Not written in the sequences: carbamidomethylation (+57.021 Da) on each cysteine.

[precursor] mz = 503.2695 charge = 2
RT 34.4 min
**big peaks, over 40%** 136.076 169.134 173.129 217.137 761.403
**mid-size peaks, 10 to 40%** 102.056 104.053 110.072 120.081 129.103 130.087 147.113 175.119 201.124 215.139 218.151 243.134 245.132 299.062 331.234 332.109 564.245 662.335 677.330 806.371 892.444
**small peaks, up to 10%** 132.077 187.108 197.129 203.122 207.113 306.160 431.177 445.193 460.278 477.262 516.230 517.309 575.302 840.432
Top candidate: LMVSDELAK (confidence 99%)
Elemental formula: C43H76N10O15S
Precursor error: +3.2 ppm
Cleavages seen: 8 of 8
Protein: Spectrin alpha chain, non-erythrocytic 1-like (LOC116308157, A0A6P8J9G7)
Residues: 386-394
Order taken from the database: none
Fragment annotation:
y1 147.113
y2 218.151
y3 331.234
y4 460.278
y5 575.302
y6 662.335
y7 761.403
y8 892.444
b2 245.132
y1-H2O 129.103
y1-NH3 130.087
y2-NH3 201.124
a2 217.137
internal VS 187.108
internal EL-CO 215.139
internal EL 243.134
internal SDE 332.109
internal VSDE 431.177
internal SDEL 445.193
imm E 102.056
imm M 104.053

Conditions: The material is from Actinia fragacea. The sample: extract: SDT buffer protein extract, trypsin digest. The proteins underwent trypsin digestion. Which instrument and fragmentation? Q Exactive HF and HCD.